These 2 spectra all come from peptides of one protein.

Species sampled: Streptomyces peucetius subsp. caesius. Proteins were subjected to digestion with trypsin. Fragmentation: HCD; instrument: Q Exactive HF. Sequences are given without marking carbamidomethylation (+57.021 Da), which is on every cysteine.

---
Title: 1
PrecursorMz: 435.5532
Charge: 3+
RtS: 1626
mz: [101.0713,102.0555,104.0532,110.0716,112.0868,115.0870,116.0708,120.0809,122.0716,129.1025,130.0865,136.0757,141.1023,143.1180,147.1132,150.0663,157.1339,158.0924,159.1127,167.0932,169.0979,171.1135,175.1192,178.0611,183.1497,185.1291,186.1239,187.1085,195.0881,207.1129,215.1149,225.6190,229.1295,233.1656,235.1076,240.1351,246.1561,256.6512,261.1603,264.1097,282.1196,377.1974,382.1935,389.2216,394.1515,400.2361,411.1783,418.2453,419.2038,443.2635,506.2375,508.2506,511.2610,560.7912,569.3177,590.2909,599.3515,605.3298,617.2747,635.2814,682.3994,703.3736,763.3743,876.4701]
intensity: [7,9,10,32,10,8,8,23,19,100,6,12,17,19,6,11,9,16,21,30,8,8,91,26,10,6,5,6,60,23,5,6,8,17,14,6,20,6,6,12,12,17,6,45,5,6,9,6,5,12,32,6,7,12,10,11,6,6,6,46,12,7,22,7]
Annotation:
- y1, 175.1192
- y2, 246.1561
- y3, 377.1974
- y4, 506.2375
- y5, 635.2814
- y6, 763.3743
- y6++, 382.1935
- y7, 876.4701
- b2, 195.0881
- b3, 282.1196
- y1-NH3, 158.0924
- y2-NH3, 229.1295
- y5-H2O, 617.2747
- b3-H2O, 264.1097
- b4-H2O, 411.1783
- a2, 167.0932
- SF-CO internal, 207.1129
- FI-CO internal, 233.1656
- SF internal, 235.1076
- FI internal, 261.1603
- imm. E, 102.0555
- imm. M, 104.0532
- imm. H, 110.0716
- imm. R-NH3, 112.0868
- imm. F, 120.0809
Peptide: GHSFIKEEMAR
Assignment confidence: 99%

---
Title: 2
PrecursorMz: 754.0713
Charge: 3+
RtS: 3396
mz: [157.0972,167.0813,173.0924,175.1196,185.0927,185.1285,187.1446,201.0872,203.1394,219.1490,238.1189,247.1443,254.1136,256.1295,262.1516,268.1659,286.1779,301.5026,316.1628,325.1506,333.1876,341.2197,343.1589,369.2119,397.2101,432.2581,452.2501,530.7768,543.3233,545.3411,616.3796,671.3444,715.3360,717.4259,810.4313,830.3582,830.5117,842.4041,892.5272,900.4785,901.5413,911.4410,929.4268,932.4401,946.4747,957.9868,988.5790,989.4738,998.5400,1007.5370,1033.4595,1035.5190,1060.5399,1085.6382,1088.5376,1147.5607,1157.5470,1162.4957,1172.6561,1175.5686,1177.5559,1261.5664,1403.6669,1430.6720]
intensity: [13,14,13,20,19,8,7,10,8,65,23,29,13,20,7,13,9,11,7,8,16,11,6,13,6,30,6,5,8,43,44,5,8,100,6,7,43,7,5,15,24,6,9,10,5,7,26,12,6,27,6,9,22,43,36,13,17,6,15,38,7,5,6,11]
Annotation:
- y1, 175.1196
- y2, 262.1516
- y3, 333.1876
- y4, 432.2581
- y5, 545.3411
- y6, 616.3796
- y7, 717.4259
- y8, 830.5117
- y9, 901.5413
- y10, 988.5790
- y11, 1085.6382
- y11++, 543.3233
- y12, 1172.6561
- y18++, 900.4785
- y19++, 957.9868
- y20++, 1007.5370
- b2, 247.1443
- b8, 932.4401
- b9, 989.4738
- b10, 1088.5376
- b11, 1175.5686
- b14, 1430.6720
- y3-NH3, 316.1628
- y20-H2O++, 998.5400
- b11-H2O, 1157.5470
- a2, 219.1490
- a10, 1060.5399
- GV internal, 157.0972
- SP-H2O internal, 167.0813
- TA internal, 173.0924
- SP internal, 185.0927
- AI internal, 185.1285
- PSA-H2O internal, 238.1189
- PSA internal, 256.1295
- AIT-H2O internal, 268.1659
- AIT internal, 286.1779
- GEGV internal, 343.1589
- PSAI internal, 369.2119
Peptide: FVVDERGEGVSPSAITALVASR
Assignment confidence: 99%

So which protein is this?
Phosphomannomutase/phosphoglucomutase (OGH68_13780, A0ABY6I626).

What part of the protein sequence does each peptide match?
FVVDERGEGVSPSAITALVASR (250-271), GHSFIKEEMAR (308-318).

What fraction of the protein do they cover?
33/453 residues (7%).